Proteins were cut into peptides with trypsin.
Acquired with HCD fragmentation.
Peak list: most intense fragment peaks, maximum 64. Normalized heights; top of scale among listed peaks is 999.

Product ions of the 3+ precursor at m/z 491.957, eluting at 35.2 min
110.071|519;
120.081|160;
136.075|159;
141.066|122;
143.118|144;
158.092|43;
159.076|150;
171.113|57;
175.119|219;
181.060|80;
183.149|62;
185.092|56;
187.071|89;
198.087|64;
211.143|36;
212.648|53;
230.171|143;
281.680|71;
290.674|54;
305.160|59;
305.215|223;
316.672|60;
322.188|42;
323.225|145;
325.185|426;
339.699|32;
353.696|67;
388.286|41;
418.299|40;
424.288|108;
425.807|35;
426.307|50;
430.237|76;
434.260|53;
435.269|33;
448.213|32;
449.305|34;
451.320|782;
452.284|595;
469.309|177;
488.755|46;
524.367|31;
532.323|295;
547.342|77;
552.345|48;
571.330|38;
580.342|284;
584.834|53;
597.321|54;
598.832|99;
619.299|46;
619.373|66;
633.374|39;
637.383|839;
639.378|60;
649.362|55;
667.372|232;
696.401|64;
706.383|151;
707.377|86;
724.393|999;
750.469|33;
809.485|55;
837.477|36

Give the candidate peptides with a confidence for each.
[TMTpro]-FQSGIGEK[TMTpro] [almost certain, 99%]

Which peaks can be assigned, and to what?
immonium F 120.08
internal GI-CO 143.12
internal GE-CO 159.08
internal GI 171.11
internal GE 187.07
y2-H2O++ 281.68
intact tag 305.22
a1 424.29
y1 451.32
b1 452.28
a2 552.35
b2 580.34
y3-H2O 619.37
y3 637.38
a3 639.38
b3-H2O 649.36
b3 667.37
a4 696.40
b4-H2O 706.38
b4 724.39
y4 750.47
a5 809.49
b5 837.48